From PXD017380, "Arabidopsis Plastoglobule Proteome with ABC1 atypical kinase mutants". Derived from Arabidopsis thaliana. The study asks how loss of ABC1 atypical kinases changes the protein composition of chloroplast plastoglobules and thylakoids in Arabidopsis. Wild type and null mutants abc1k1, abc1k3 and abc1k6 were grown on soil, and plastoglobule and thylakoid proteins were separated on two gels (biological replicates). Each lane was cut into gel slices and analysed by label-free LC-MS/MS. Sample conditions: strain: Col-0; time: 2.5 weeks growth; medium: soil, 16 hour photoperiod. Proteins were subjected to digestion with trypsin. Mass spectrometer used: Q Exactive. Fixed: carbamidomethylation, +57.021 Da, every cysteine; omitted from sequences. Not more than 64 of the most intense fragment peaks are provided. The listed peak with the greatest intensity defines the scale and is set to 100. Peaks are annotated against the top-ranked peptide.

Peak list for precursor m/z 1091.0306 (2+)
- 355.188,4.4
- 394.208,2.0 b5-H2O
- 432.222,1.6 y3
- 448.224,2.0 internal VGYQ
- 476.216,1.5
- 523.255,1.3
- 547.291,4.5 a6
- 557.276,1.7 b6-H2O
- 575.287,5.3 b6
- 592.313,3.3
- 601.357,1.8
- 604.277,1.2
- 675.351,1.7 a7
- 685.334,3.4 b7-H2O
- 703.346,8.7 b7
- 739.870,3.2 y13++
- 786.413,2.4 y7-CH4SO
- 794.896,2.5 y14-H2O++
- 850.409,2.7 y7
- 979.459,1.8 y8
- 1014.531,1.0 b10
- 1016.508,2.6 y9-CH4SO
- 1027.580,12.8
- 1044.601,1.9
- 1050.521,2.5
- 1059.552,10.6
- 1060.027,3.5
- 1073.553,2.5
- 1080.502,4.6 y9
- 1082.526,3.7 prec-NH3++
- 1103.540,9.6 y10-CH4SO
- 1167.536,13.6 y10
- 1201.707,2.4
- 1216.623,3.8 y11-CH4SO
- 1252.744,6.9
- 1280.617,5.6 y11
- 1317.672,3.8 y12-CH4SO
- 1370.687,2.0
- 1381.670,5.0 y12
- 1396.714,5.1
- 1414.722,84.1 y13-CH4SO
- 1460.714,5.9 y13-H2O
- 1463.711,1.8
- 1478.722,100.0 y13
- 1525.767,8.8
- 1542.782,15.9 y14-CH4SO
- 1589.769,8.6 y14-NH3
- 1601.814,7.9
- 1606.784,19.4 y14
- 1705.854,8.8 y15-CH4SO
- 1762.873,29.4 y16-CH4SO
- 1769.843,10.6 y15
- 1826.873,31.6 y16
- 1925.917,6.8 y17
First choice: PSAVGYQPTLSTEM[+15.9949]GTLQER - 99%
Elemental formula: C92H149N25O34S
Calculated monoisotopic mass: 2180.0419 Da
Precursor mass error: +2.2 ppm
Bonds covered: 12 of 19
Protein: ATP synthase subunit beta, chloroplastic (atpB, P19366)
Protein positions: 293-312
Protein's organism: Arabidopsis thaliana
Precursor neutral mass: 2180.047 Da
Cleavage: one end was not made by the enzyme
Order not shown by the fragments: P1-A3, M14-L17, Q18-R20